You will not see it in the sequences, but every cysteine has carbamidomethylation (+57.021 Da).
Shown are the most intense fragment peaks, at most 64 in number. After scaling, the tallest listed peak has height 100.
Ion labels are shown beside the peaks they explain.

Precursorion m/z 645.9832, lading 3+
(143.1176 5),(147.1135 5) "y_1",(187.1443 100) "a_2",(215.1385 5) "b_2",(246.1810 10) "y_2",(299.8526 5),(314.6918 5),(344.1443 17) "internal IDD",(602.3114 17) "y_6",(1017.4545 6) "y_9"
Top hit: TIDDILFTYDHPGSDVK
How sure: 90%
Other contenders: n/a
Chemical formula: C87H130N20O30; Precursor error: +0.8 ppm; Backbone bonds with an ion: 5 of 16; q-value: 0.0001; Observed mass: 1934.928 Da; Order not fixed by the main ion series: T1-I2, D3-T8, Y9-H11, P12-D15

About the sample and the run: The sample material stems from Microbacterium sp. Recorded for this sample: strain: Viu2A. Cleavage enzyme: trypsin. Analysis was carried out on Q Exactive HF.